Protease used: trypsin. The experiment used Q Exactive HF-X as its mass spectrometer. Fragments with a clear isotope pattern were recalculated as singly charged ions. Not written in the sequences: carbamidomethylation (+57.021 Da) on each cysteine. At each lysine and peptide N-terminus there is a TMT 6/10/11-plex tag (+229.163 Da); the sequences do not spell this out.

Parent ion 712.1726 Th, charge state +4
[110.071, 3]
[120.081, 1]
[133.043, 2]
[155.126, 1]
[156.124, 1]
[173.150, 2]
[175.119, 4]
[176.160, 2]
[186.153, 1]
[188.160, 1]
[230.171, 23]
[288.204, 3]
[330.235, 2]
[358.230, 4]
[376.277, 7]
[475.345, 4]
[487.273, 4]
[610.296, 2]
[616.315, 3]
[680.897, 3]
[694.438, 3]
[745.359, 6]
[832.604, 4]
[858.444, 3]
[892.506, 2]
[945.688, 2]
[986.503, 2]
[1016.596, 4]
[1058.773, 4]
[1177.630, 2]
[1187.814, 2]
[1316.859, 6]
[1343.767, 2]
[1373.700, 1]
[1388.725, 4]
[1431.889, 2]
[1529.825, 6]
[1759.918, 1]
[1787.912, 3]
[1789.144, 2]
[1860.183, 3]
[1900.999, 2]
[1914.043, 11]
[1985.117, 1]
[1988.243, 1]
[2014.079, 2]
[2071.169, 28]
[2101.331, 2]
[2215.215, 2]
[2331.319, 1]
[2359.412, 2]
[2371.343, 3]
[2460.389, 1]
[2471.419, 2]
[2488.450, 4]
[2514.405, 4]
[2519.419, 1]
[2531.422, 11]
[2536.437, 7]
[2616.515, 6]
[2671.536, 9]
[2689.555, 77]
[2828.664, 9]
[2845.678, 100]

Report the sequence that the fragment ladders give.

The neutral mass is 2844.661 Da for the 4+ precursor at m/z 712.1726.

y ions, from the C-terminus, starting at water plus a proton (19.018):
y1 376.277: +357.259 = K(+229.16)
y2 475.345: +99.068 = V
y3 832.604: +357.259 = K(+229.16)
y4 945.688: +113.084 = L/I
y5 1058.773: +113.085 = L/I
y6 1187.814: +129.041 = E
y7 1316.859: +129.045 = E
y8 1431.889: +115.030 = D
y9 1789.144: +357.255 = K(+229.16)
y10 1860.183: +71.039 = A
y11 1988.243: +128.060 = Q
y12 2101.331: +113.088 = L/I
y14 2359.412: +258.081 = tentatively E + E
y15 2488.450: +129.038 = E
Beyond the last y ion, up to the whole peptide (MH+): 357.22 = Q with the terminal +229.16

b series, reading in from the N-terminus, initial value a proton (1.007):
b1 358.230: +357.223 = Q with the terminal +229.16
b2 487.273: +129.043 = E
b3 616.315: +129.042 = E
b4 745.359: +129.044 = E
b5 858.444: +113.085 = L/I
b6 986.503: +128.059 = Q
b? 1529.825: +543.322 = a gap, perhaps K(+229.16) + W
b? 1787.912: +258.087 = tentatively E + E
b? 1900.999: +113.087 = L/I
b? 2014.079: +113.080 = L/I
b? 2371.343: +357.264 = K(+229.16)
(MH+ - H2O) less the final b ion: 456.32 = a gap, perhaps K(+229.16) + V

It matches QEEELQAKDEELLKVK, which is 2844.662 Da by calculation. The mass differences alone cannot distinguish L from I.

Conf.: very high, 99%
Fragment annotation: 230.171: whole tag | 330.235: a1 | 358.230: b1 | 376.277: y1 | 475.345: y2 | 487.273: b2 | 616.315: b3 | 745.359: b4 | 832.604: y3 | 858.444: b5 | 945.688: y4 | 986.503: b6 | 1058.773: y5 | 1187.814: y6 | 1316.859: y7 | 1431.889: y8 | 1529.825: b9 | 1759.918: a11 | 1787.912: b11 | 1789.144: y9 | 1860.183: y10 | 1900.999: b12 | 1988.243: y11 | 2014.079: b13 | 2101.331: y12 | 2359.412: y14 | 2371.343: b14 | 2471.419: y15-NH3 | 2488.450: y15 | 2845.678: prec